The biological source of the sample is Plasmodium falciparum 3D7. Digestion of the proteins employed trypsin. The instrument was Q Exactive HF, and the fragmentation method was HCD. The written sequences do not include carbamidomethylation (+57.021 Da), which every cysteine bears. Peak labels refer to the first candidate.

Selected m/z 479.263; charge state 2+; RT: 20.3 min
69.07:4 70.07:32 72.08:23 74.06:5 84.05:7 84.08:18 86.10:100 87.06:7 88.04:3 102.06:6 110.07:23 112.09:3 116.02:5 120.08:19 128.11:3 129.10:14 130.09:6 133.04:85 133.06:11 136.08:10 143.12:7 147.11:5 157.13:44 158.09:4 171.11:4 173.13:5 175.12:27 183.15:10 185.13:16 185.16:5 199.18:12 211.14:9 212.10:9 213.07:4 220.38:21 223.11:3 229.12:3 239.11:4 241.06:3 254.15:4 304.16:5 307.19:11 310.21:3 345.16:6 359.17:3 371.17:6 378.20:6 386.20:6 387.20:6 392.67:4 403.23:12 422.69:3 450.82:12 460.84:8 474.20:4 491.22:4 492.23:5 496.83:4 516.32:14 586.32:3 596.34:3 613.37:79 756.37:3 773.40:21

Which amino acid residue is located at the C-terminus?
It is arginine (R).

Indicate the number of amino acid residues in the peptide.
Peptide length = 8 residues.

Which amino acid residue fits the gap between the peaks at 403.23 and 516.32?
Between the peaks lies a gap of 113.09, matching leucine or isoleucine (L/I), for which the residue mass is 113.08.

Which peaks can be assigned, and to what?
- 70.07: P immonium
- 72.08: V immonium
- 84.05: E-H2O immonium
- 86.10: L/I immonium
- 102.06: E immonium
- 112.09: R-NH3 immonium
- 133.04: C(cam) immonium
- 157.13: a2
- 158.09: y1-NH3
- 175.12: y1
- 183.15: PI-CO internal
- 185.13: b2
- 211.14: PI internal
- 229.12: VE internal
- 304.16: y2
- 307.19: y5^2+
- 310.21: PIV internal
- 345.16: b3
- 371.17: LCP internal
- 378.20: y6-H2O^2+
- 386.20: y3-NH3
- 387.20: y6^2+
- 403.23: y3
- 516.32: y4
- 596.34: y5-NH3
- 613.37: y5
- 756.37: y6-NH3
- 773.40: y6

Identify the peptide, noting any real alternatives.
ALCPIVER - high, 99%